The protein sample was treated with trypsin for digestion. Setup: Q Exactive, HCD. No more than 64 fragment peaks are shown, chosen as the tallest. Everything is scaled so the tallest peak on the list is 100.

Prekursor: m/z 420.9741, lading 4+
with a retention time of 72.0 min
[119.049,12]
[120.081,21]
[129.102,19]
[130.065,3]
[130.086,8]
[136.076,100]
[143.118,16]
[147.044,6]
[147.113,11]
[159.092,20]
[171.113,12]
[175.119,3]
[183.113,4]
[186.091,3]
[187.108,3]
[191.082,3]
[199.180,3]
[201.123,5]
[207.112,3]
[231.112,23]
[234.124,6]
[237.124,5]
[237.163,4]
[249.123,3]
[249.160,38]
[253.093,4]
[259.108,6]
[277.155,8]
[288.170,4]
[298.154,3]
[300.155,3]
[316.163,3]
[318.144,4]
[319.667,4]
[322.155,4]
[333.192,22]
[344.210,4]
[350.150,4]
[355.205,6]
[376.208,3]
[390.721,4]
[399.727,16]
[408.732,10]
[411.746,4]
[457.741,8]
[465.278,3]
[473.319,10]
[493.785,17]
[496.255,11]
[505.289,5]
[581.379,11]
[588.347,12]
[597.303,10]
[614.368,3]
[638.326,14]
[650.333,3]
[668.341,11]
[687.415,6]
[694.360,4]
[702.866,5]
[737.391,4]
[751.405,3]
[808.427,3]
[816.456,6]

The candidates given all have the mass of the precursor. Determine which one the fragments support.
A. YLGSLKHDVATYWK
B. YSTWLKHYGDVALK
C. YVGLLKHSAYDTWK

Choose A, YLGSLKHDVATYWK. Match counts for b and y ions: 8 for A, 1 for B and 2 for C.

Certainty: confident, 99%
Matched peaks: {"136.076": "immonium Y", "249.160": "a2", "333.192": "y2", "159.092": "immonium W", "129.102": "y1-H2O", "143.118": "internal LG-CO", "171.113": "internal LG", "496.255": "y3", "147.113": "y1", "668.341": "y5", "597.303": "y4", "457.741": "b8²⁺", "130.086": "y1-NH3", "277.155": "b2", "702.866": "y12²⁺", "201.123": "internal SL", "694.360": "y12-NH3²⁺", "350.150": "internal YW", "322.155": "internal YW-CO", "253.093": "internal HD", "183.113": "internal SL-H2O", "316.163": "b3-H2O", "650.333": "y5-H2O"}